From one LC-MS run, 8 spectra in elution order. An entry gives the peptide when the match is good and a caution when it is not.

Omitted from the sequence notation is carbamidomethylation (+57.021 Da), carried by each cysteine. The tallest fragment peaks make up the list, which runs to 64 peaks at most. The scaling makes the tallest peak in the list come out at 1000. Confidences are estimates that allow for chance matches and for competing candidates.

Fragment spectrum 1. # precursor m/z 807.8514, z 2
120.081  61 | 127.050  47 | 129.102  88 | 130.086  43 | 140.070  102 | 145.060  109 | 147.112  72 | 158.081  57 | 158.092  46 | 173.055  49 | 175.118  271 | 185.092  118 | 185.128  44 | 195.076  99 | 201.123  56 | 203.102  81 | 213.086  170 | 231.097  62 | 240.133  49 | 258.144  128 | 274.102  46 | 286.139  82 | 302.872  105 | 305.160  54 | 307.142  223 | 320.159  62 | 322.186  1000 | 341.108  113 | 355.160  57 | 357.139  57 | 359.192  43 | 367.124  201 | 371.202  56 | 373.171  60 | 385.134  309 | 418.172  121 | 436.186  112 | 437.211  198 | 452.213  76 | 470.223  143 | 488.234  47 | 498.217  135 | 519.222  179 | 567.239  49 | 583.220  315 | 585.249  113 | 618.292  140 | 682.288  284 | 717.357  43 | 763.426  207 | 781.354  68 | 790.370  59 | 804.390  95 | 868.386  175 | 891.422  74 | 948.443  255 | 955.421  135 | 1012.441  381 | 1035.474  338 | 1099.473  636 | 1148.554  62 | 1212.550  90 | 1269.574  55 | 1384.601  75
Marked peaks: 127.050 [internal SG-H2O], 129.102 [y1-H2O+], 130.086 [y1-NH3+], 145.060 [internal SG], 147.112 [y1+], 173.055 [internal N(deam)G], 201.123 [internal LS], 203.102 [a2+], 213.086 [b2-H2O+], 231.097 [b2+], 240.133 [internal GLS-H2O], 258.144 [internal GLS], 274.102 [internal TN(deam)G], 286.139 [internal N(deam)GL], 307.142 [y2+], 373.171 [internal N(deam)GLS], 385.134 [b4-H2O+], 418.172 [y3-H2O+], 436.186 [y3+], 498.217 [b5-H2O+], 519.222 [y4-CH4SO+], 583.220 [y4+], 585.249 [b6-H2O+], 618.292 [y5-CH4SO+], 682.288 [y5+], 717.357 [y6-CH4SO+], 781.354 [y6+], 804.390 [y7-CH4SO+], 868.386 [y7+], 891.422 [y8-CH4SO+], 948.443 [y9-CH4SO+], 955.421 [y8+], 1012.441 [y9+], 1035.474 [y10-CH4SO+], 1099.473 [y10+], 1148.554 [y11-CH4SO+], 1212.550 [y11+], 1269.574 [y12+], 1384.601 [y13+]
Best hit: ETN(deam)GLSGSSVVM(ox)ECK
P(correct): 99%
Mods: deamidation on N3 and oxidation on M12; Order not shown by the fragments: E1-T2

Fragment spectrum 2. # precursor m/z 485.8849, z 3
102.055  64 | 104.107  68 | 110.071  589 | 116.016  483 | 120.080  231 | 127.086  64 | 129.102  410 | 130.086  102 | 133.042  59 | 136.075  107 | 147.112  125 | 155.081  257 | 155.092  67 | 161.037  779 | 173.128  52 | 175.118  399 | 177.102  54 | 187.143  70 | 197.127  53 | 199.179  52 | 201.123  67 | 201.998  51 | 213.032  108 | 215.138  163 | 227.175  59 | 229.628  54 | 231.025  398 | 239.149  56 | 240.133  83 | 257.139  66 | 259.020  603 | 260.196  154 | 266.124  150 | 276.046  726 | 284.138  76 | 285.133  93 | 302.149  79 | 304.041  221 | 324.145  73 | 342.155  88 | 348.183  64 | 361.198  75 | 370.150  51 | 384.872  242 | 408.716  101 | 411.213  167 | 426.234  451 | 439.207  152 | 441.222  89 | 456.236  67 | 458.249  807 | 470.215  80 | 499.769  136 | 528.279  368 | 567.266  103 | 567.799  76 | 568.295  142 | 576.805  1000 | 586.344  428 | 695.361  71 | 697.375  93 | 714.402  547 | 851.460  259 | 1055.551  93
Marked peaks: no ion series assigned
Best hit: no peptide assigned

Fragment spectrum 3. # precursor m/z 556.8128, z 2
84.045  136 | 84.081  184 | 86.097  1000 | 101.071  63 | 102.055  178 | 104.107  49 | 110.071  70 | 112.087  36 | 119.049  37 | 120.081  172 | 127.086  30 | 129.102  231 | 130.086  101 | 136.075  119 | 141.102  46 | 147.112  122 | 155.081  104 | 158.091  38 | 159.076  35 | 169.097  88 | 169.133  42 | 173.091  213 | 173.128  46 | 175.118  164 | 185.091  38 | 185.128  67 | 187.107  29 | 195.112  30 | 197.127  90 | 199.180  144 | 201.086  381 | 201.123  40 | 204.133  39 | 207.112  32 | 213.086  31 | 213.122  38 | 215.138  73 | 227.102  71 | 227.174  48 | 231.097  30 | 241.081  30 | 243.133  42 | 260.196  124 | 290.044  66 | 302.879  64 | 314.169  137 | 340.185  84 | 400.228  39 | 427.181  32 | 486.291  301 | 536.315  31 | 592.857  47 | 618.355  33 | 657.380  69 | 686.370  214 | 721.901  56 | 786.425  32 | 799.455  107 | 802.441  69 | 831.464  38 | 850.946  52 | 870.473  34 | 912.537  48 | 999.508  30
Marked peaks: 84.045 [E-H2O immonium], 84.081 [K-NH3 immonium], 86.097 [L/I immonium], 102.055 [E immonium], 129.102 [y1-H2O+], 130.086 [y1-NH3+], 147.112 [y1+], 173.091 [a2+], 185.128 [internal IA], 199.180 [internal LI-CO], 201.086 [b2+], 215.138 [internal EL-CO], 227.102 [internal Q(deam)P], 227.174 [internal LI], 243.133 [internal EL], 260.196 [y2+], 314.169 [b3+], 340.185 [internal PEL], 400.228 [y7++], 427.181 [internal AQ(deam)PE], 486.291 [y4+], 686.370 [y6+], 799.455 [y7+], 912.537 [y8+]
Best hit: AELIAQ(deam)PELK
P(correct): 98%
Mods: deamidation on Q6; Order not shown by the fragments: A1-E2, A5-Q6, P7-E8

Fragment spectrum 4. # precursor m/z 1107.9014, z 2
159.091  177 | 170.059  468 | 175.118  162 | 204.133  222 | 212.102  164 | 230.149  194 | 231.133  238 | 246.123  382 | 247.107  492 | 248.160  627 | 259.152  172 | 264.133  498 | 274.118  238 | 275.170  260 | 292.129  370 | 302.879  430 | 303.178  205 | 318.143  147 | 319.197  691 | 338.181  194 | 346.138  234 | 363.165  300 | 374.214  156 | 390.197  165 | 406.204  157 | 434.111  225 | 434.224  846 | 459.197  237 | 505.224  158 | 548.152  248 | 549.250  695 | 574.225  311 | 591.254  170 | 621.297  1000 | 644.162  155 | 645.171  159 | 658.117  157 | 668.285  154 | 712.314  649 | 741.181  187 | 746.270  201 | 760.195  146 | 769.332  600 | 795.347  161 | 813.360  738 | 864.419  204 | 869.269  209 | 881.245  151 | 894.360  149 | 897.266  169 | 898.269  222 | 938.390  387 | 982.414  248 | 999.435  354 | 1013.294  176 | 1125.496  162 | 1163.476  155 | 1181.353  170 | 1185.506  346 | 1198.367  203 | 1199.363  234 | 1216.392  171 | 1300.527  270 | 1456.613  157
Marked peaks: 159.091 [W immonium], 230.149 [y2-H2O+], 231.133 [y2-NH3+], 248.160 [y2+], 264.133 [a2+], 274.118 [b2-H2O+], 292.129 [b2+], 319.197 [y3+], 346.138 [b3-NH3+], 363.165 [b3+], 434.224 [y4+], 459.197 [b4-H2O+], 549.250 [y5+], 712.314 [y6+], 741.181 [b6-H2O+], 795.347 [y7-H2O+], 813.360 [y7+], 897.266 [b8-H2O+], 982.414 [y8-NH3+], 999.435 [y8+], 1185.506 [y10+], 1198.367 [b11-H2O+], 1199.363 [b11-H2O+ M+1], 1300.527 [y11+], 1456.613 [y13+]
Best hit: QYANDNGVDGEWTYDDATK plus an iron(III) ion in place of three protons (+52.911 Da), site not determined
P(correct): 90%

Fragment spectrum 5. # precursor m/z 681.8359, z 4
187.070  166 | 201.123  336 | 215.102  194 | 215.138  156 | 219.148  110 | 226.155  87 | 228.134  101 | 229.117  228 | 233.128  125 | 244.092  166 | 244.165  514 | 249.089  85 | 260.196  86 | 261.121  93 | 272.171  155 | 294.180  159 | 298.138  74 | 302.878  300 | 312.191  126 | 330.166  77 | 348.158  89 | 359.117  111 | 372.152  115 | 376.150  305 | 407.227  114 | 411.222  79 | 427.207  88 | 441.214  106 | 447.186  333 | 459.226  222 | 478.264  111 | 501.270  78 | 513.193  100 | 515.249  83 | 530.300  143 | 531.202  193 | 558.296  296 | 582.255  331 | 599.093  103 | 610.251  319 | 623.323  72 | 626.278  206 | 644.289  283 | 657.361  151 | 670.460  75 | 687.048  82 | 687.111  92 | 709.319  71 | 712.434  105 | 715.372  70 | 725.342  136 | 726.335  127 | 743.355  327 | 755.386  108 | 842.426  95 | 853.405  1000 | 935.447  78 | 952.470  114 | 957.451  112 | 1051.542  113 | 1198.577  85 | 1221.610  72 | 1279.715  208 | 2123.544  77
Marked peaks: 226.155 [y2-H2O+], 244.092 [internal DAG], 244.165 [y2+], 294.180 [internal PLT-H2O], 312.191 [internal PLT], 348.158 [internal TM(ox)V], 359.117 [internal DQD], 372.152 [internal DAGQ], 376.150 [internal PYD], 407.227 [y3+], 427.207 [y7++], 447.186 [internal PYDA], 459.226 [internal PLTM(ox)], 478.264 [y4+], 513.193 [b5-H2O+], 531.202 [b5+], 558.296 [internal PLTM(ox)V], 610.251 [internal PYDAY], 626.278 [b6-H2O+], 644.289 [b6+], 657.361 [internal PLTM(ox)VV], 725.342 [b7-H2O+], 726.335 [b7-NH3+], 743.355 [b7+], 755.386 [y13++], 842.426 [b8+], 853.405 [y7+], 935.447 [y8-NH3+], 952.470 [y8+], 957.451 [b9+], 1051.542 [y9+], 1198.577 [y10+]
Best hit: TADQDLVVDAGQPLTM(ox)VVPYDAYPK as its M+2 isotope
P(correct): 85%
Runners-up: TADQDLVVDAGQ(deam)PLTM(ox)VVPYDAYPK as its M+1 isotope - 10%
The extra dalton could be deamidation or an isotope peak.
Mods: oxidation on M16; Order not shown by the fragments: T1-D5, A10-Q12, P13-T15, P19-D21, P24-K25

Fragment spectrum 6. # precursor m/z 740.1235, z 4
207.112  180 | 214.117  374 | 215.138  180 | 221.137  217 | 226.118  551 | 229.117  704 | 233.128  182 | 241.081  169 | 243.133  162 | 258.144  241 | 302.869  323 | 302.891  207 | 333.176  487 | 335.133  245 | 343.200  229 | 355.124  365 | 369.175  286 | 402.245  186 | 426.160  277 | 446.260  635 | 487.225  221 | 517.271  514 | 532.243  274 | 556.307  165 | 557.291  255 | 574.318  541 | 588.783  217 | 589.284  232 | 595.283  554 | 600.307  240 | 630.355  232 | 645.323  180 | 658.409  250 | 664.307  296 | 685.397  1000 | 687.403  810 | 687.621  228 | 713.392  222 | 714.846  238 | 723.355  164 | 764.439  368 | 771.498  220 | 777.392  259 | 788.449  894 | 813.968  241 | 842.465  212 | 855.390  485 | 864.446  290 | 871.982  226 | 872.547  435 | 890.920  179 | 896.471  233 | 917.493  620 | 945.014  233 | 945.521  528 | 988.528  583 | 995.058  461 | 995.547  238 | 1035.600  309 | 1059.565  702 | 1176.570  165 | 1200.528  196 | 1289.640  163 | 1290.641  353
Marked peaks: 258.144 [y2-H2O+], 333.176 [y3+], 335.133 [b3+], 446.260 [y4+], 556.307 [y5-H2O+], 557.291 [y5-NH3+], 574.318 [y5+], 687.403 [y6+], 788.449 [y7+], 917.493 [y8+], 988.528 [y9+], 1059.565 [y10+]
Best hit: GNYPQSSTAAPDHALLSSVAAETLQLGEK as its M+2 isotope
P(correct): 90%
Mods: none; Order not shown by the fragments: G1-Y3, P4-V19, G27-K29

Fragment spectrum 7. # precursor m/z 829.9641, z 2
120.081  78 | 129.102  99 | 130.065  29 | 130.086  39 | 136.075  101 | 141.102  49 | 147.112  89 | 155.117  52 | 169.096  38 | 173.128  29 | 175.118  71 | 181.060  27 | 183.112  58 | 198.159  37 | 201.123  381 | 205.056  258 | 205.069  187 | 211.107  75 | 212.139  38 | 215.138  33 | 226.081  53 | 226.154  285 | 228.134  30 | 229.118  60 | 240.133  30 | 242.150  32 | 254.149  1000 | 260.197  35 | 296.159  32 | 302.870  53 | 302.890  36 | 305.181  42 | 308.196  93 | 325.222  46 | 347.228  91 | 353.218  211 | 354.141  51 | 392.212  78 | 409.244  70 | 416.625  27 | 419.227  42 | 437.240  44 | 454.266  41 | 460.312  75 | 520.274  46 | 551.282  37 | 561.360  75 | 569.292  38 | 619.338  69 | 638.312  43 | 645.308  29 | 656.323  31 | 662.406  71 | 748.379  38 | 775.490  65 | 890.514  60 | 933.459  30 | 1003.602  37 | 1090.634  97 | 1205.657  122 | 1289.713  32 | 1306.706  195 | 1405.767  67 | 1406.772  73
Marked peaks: 129.102 [y1-H2O+], 130.086 [y1-NH3+], 147.112 [y1+], 173.128 [internal VT-CO], 183.112 [internal VT-H2O], 201.123 [internal VT], 215.138 [internal LT], 226.154 [a2+], 229.118 [internal LD], 254.149 [b2+], 260.197 [y2+], 325.222 [a3+], 347.228 [y3+], 353.218 [b3+], 437.240 [b4-NH3+], 454.266 [b4+], 460.312 [y4+], 551.282 [b5-H2O+], 561.360 [y5+], 569.292 [b5+], 638.312 [b6-H2O+], 656.323 [b6+], 662.406 [y6+], 775.490 [y7+], 890.514 [y8+], 1003.602 [y9+], 1090.634 [y10+], 1205.657 [y11+], 1306.706 [y12+], 1405.767 [y13+], 1406.772 [y13+ M+1]
Best hit: (+26)-INVTDSLDLTTLSIK
P(correct): 85%
Mods: an acetaldehyde adduct on the N-terminus; Order not shown by the fragments: I1-N2

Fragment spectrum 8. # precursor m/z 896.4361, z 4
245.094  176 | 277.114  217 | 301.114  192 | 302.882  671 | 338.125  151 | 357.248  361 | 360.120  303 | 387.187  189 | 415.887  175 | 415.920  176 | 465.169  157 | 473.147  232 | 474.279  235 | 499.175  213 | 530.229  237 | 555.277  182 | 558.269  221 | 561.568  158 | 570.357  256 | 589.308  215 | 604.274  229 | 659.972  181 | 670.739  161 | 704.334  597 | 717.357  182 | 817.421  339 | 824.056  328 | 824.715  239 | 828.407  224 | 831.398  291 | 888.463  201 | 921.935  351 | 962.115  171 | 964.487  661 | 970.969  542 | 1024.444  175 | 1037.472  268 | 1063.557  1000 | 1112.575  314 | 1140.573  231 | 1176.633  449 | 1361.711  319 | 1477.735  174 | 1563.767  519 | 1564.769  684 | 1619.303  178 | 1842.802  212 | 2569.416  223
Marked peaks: 357.248 [y3+], 824.056 [y23+++], 828.407 [y15++], 831.398 [b7+], 970.969 [y18++], 1112.575 [b10+], 1140.573 [y10+], 1563.767 [y29++]
Best hit: NPPFFDIPLAPM(ox)DAVVGESADLECHVTGTQPIK as its M+1 isotope
P(correct): 50%
Runners-up: NPPFFDIPLAP(ox)MDAVVGESADLECHVTGTQPIK as its M+1 isotope - 10%
Positional isomers that this scan does not fully resolve.

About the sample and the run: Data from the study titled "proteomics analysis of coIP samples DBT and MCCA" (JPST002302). The sample originates from Mus musculus. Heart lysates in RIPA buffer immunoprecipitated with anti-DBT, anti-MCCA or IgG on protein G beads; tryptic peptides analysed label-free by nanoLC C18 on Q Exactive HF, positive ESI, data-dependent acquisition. Recorded for this sample: genotype: wild type; treatment: anti-MCCA antibody pull-down. Digestion protease: trypsin. Fragmentation was done with HCD.